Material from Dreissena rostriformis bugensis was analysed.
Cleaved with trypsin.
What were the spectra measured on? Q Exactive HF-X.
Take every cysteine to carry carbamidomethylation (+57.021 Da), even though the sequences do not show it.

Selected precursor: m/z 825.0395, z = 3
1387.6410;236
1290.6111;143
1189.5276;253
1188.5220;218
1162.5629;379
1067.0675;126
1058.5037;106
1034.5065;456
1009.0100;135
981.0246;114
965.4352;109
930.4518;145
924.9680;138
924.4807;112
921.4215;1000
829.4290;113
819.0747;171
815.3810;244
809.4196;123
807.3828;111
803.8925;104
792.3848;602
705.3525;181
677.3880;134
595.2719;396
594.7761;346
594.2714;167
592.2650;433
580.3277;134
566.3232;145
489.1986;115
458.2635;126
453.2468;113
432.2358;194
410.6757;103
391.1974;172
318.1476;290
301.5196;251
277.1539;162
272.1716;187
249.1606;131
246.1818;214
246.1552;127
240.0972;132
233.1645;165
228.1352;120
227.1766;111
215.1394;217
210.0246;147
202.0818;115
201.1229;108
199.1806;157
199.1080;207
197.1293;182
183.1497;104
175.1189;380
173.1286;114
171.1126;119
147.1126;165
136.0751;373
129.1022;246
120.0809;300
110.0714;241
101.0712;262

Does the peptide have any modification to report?
The answer is no.

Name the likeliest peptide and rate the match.
ASNSEQTYNSTQQLESLCWAR
How sure: almost certain, 99%

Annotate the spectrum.
175.1189,y1
246.1552,y2
432.2358,y3
592.2650,y4
705.3525,y5
792.3848,y6
921.4215,y7
1034.5065,y8
1162.5629,y9
1290.6111,y10
489.1986,b5
101.0712,Imm-Q
136.0751,Imm-Y